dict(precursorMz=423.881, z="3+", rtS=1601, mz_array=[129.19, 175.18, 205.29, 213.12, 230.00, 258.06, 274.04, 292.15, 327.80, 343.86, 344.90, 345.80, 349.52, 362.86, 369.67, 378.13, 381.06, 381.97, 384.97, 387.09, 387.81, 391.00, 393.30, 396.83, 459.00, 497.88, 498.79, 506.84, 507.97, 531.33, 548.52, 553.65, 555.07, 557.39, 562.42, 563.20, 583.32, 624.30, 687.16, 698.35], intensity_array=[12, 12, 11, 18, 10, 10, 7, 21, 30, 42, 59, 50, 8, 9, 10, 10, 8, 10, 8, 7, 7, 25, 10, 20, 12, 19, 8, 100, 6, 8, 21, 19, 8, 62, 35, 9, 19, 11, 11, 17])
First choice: (cam)-VTNSLDSSPHR
Probability correct: 0.80
Measured neutral mass: 1268.621 Da
Peak identities: [(175.18, "y1 +R"), (205.29, "y3 2+ +PH"), (583.32, "y5 +SS"), (292.15, "y5 2+"), (698.35, "y6 +D"), (506.84, "y9 2+ +NSL"), (557.39, "y10 2+ +T"), (258.06, "b2 +(cam)-VT"), (387.81, "b7 2+"), (497.88, "y9-H2O 2+"), (129.19, "a1"), (548.52, "b10 2+ or y10-H2O 2+")]

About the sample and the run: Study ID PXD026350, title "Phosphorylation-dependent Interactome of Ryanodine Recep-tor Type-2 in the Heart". The biological source of the sample is Mus musculus. Experimental condition: material: heart ventricle lysate. The protease used was trypsin. Measured on LTQ Orbitrap Discovery (CID). The fragment scans are low resolution (about ±0.5 m/z).